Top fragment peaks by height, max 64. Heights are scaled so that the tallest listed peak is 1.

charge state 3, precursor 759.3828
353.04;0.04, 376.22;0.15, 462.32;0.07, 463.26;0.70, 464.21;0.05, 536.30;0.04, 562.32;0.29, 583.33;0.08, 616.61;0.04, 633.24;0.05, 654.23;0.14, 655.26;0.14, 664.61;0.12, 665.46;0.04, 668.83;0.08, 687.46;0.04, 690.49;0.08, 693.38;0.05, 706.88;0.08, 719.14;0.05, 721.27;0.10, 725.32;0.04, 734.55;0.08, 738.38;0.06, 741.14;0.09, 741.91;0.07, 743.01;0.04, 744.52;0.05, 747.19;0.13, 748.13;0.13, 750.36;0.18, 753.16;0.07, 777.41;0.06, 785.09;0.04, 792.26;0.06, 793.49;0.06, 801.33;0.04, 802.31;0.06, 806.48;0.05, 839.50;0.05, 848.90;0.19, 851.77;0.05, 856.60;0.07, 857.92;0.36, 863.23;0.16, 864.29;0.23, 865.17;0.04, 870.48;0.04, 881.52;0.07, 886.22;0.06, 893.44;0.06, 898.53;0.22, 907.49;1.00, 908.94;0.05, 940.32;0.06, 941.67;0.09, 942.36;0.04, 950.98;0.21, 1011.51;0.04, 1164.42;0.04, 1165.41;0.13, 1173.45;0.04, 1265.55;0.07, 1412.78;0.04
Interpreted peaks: 376.22 [y1], 463.26 [y2], 562.32 [y3], 690.49 [y4], 777.41 [y5], 1011.51 [y7], 668.83 [y10++], 1265.55 [b11], 633.24 [b11++], 706.88 [b12++], 750.36 [b13++], 857.92 [b15++], 907.49 [b16++], 950.98 [b17++], 848.90 [b15-H2O++], 898.53 [b16-H2O++], 464.21 [y2 isotope]
Sequence: C[Carbamidomethyl]HVEVVDTPDIFSSQVSK[TMT6plex] (confidence 99%)
Calculated mass: 2275.1357 Da; Error: -4.0 ppm; Protein: GTPase IMAP family member 1 (GIMAP1, Q8WWP7); Position in protein: 76-93; Taxon: Homo sapiens

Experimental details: The sample material stems from Homo sapiens. The digesting enzyme was trypsin. These are CID spectra acquired on Orbitrap Fusion. Fragment masses are of low resolution, good to about 0.5 m/z.